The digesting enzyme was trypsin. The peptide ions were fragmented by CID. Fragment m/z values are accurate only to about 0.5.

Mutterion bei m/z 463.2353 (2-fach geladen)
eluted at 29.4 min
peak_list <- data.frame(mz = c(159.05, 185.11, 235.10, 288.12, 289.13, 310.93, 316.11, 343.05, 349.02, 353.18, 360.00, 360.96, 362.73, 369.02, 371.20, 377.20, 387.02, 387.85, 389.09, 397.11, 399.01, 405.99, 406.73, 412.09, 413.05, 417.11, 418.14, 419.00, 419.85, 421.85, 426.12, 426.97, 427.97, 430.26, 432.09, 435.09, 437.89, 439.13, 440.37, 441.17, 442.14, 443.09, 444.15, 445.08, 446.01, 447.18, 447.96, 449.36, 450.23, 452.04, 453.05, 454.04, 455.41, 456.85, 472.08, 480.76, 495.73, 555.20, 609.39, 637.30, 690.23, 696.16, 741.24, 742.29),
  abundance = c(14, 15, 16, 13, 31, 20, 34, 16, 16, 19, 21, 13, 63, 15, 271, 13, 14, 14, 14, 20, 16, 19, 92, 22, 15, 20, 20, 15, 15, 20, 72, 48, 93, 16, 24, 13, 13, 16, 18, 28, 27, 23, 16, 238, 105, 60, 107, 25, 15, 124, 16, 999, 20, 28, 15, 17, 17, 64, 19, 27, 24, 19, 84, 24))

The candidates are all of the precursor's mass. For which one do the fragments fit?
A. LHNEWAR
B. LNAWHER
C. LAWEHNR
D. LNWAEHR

The answer is LAWEHNR, option C. Ion matches (b and y): 2 for A, 2 for B, 8 for C and 2 for D.

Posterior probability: 95%
Peak labels: prec-H2O^2+ = 454.04 | b3 = 371.20 | y6^2+ = 406.73 | y5 = 741.24 | y3 = 426.12 | y4 = 555.20 | y2 = 289.13 | b5 = 637.30 | y5 iso1 = 742.29